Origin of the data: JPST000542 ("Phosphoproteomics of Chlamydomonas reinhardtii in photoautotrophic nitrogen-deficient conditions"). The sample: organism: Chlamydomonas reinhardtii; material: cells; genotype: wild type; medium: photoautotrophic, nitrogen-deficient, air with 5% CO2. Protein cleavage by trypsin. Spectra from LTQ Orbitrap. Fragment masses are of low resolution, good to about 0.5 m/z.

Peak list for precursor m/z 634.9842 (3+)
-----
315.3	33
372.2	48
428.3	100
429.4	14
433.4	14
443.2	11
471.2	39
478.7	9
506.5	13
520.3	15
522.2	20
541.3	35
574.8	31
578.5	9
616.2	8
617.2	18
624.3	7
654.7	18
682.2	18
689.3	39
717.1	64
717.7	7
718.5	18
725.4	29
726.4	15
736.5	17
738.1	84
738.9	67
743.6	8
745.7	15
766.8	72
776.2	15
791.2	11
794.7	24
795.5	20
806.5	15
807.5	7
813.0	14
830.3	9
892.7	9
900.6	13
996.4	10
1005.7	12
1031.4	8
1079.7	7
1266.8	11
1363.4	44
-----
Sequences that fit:
1) S[+79.9663]GFVPYAGDGFALLLPAK, 90%
Measured neutral mass: 1901.931 Da | Order not fixed by the main ion series: S1-F3, P5-G10, P16-K18
Peak assignments:
315.3  y3
428.3  y4
541.3  y5
654.7  y6
725.4  y7
717.1  y14++
766.8  y15++
372.2  b3
471.2  b4
1031.4  b10
682.2  b13++
738.1  b14++
478.7  b9-H2O++
616.2  b12-H2O++
689.3  b14-H3PO4++
830.3  b17-H3PO4++
443.2  a4
794.7  b16-H3PO4++ or b15++
429.4  y4 isotope
726.4  y7 isotope